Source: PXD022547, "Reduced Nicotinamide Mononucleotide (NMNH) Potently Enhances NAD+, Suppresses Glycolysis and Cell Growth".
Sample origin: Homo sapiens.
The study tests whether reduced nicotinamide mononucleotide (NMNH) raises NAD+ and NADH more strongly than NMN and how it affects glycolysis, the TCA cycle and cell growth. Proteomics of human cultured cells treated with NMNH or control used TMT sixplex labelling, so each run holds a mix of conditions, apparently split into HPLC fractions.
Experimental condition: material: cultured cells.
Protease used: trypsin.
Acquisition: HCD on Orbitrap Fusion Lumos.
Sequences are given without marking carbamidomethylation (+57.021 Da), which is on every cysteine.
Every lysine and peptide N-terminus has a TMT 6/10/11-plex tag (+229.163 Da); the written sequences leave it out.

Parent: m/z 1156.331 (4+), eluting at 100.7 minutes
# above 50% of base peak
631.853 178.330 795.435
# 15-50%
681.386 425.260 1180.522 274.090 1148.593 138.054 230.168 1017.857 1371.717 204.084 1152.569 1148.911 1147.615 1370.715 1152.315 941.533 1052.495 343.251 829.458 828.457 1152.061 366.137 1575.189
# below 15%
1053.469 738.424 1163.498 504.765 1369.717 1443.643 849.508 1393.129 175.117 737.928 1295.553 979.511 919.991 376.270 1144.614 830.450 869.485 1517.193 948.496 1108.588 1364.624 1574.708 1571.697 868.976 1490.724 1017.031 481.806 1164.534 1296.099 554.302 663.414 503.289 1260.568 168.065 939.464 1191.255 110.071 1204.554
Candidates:
#1 KFDLGQDVIDFTGHALALYR[Deamidated]TDDYLDQPCYETINR, 65%
#2 KFDLGQDVIDFTGHALALYRTDDYLDQPCYETINR as its M+1 isotope, 5%
Deamidation and a 13C precursor both add about 1 Da.
Annotated peaks (best match):
m/z 110.071: imm(H)
m/z 175.117: y1
m/z 230.168: cleaved tag
m/z 425.260: b3++
m/z 481.806: b4++
m/z 503.289: y4
m/z 631.853: b7++
m/z 681.386: b8++
m/z 737.928: b9++
m/z 738.424: b9++ 13C
m/z 795.435: b10++
m/z 849.508: b3
m/z 868.976: b11++
m/z 869.485: b11++ 13C
m/z 979.511: b22+++
m/z 1017.857: b23+++
m/z 1108.588: b16++
m/z 1152.061: precursor-NH3++++
m/z 1152.315: precursor-NH3++++ 13C
m/z 1152.569: precursor-NH3++++ 13C2
m/z 1163.498: y9-NH3
m/z 1180.522: y9
m/z 1260.568: y20++
m/z 1295.553: y10
m/z 1296.099: y21++
m/z 1364.624: y22++
m/z 1393.129: y23++
m/z 1443.643: y24++
m/z 1517.193: y25++
m/z 1571.697: y12
m/z 1574.708: y26++